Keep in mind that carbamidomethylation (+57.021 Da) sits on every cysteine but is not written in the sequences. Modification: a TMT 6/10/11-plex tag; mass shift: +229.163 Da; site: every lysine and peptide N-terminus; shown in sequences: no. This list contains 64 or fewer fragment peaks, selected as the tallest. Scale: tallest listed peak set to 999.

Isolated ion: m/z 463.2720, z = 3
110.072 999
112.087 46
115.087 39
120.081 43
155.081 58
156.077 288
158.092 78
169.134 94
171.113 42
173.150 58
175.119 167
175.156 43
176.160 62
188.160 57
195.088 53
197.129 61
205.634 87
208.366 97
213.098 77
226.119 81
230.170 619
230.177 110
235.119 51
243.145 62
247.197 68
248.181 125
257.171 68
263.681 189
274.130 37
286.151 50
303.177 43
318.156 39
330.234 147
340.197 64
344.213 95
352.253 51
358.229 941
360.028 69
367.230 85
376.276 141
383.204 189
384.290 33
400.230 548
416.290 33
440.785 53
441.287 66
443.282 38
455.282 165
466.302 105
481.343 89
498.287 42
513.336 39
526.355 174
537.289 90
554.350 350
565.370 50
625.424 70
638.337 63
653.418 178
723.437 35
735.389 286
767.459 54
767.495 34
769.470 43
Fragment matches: y1 175.119 | y3 303.177 | y4 400.230 | y5 537.289 | y6 638.337 | y7 735.389 | b1 358.229 | b2 455.282 | b3 554.350 | b4 653.418 | y1-NH3 158.092 | y3-NH3 286.151 | y4-NH3 383.204 | a1 330.234 | a3 526.355 | a4 625.424 | int PG 155.081 | int PV-CO 169.134 | int PV 197.129 | int PGA 226.119 | int HP 235.119 | imm(H) 110.072 | imm(R-NH3) 112.087 | cleaved tag 230.170
Sequence: QPVVPTHPGAR
Match confidence: firm
Modified residues: only the fixed ones
Formula: C59[13C]4H103N18[15N]O16
Precursor mass error: +0.5 ppm
Bond coverage: 9 of 10
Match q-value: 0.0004
Species: Homo sapiens
Neutral mass: 1386.794 Da
Residues the ladder does not order: G9-A10

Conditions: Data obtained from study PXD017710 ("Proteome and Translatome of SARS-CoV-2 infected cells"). Sample source (organism): Homo sapiens. Recorded for this sample: run type: fraction series; material: cells; fraction: 5. Proteolysis: trypsin. Instrument: Q Exactive HF; fragmentation: HCD.